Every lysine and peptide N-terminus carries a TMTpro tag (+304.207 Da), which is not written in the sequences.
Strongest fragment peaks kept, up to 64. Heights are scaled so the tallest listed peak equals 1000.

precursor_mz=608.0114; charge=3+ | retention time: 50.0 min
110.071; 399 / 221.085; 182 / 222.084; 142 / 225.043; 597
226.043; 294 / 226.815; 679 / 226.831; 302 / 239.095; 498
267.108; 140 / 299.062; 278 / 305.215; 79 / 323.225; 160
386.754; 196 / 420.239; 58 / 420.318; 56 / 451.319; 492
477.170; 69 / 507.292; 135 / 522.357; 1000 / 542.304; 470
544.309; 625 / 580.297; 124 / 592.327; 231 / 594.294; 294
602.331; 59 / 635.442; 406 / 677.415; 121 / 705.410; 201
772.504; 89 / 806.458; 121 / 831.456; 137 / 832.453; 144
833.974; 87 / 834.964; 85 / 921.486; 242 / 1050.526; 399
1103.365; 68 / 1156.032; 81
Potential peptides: {"TEGLTDEHIAK": "firm, 99%"}
Chemical formula: C67[13C]14H134N16[15N]4O26 | Monoisotopic mass: 1821.0129 Da | Intensity explained: 46% | Measured neutral mass: 1821.012 Da | Residues whose order the peaks leave open: T1-G3
Assigned peaks:
451.319 → y1 +K
522.357 → y2 +A
635.442 → y3 +I
772.504 → y4 +H
386.754 → y4^2
592.327 → b3 +TEG
705.410 → b4 +L
806.458 → b5 +T
921.486 → b6 +D
1050.526 → b7 +E
594.294 → b8^2 +H
677.415 → a4
602.331 → precursor-NH3^3
267.108 → internal EH
110.071 → imm H
305.215 → cleaved tag

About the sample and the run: Organism(s): Bdellovibrio bacteriovorus HD100. Conditions of this sample: strain: HD100 and K-12 MG1655; material: cell pellet; genotype: wild type; medium: Ca/HEPES buffer. Enzymatic digestion was performed using trypsin. Acquisition was done on Orbitrap Fusion Lumos.